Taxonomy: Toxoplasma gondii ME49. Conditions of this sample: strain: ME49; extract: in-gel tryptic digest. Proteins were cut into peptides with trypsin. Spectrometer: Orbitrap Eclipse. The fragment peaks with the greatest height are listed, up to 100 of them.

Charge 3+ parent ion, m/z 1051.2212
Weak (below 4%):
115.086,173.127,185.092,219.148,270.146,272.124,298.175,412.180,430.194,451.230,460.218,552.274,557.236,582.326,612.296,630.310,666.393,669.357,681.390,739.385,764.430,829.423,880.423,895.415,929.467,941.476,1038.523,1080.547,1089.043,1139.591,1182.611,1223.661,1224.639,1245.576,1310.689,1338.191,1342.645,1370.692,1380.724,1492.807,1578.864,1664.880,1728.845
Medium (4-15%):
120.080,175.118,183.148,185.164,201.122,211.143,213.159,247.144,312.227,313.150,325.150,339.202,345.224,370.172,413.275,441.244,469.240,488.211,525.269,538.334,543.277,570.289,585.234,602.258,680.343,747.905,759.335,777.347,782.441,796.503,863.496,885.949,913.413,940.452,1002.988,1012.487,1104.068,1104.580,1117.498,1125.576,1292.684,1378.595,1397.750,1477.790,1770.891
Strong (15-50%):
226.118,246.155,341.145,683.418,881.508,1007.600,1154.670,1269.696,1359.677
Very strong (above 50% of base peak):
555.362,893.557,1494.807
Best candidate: LVVTPQSGVPSSASLSM[+15.9949]PQDFNPLQPLVAR (prob. 99%)
Mass error: +1.1 ppm
Matched intensity: 72%
Cleavages seen: 19 of 29
Protein: Transmembrane protein (TGME49_311230, A0A125YPQ0)
Location: 3876-3905
Organism: Toxoplasma gondii
Measured neutral mass: 3150.642 Da
Identified fragments:
imm(F) 120.080
internal VT-CO 173.127
y1 175.118
internal PL-CO 183.148
internal PS 185.092
a2 185.164
internal VT 201.122
internal PL 211.143
b2 213.159
internal PQ 226.118
y2 246.155
internal PSS 272.124
internal VTP 298.175
b3 312.227
internal PQS 313.150
internal PLQ 339.202
internal PQD 341.145
y3 345.224
internal PQSG 370.172
b4 413.275
internal PSSAS 430.194
internal PQSGV 469.240
internal PQDF 488.211
y5-NH3 538.334
internal PSSASL 543.277
y5 555.362
internal PQDFN 602.258
y6-NH3 666.393
y6 683.418
y13-NH3++ 739.385
y13++ 747.905
b8-H2O 764.430
b8 782.441
y7 796.503
b9-H2O 863.496
b9 881.508
y8 893.557
y9 1007.600
y10 1154.670
b13 1223.661
y11 1269.696
b14-H2O 1292.684
b14 1310.689
y12-NH3 1380.724
y12 1397.750
y13-NH3 1477.790
b16-H2O 1492.807
y13 1494.807
y15-CH4SO 1664.880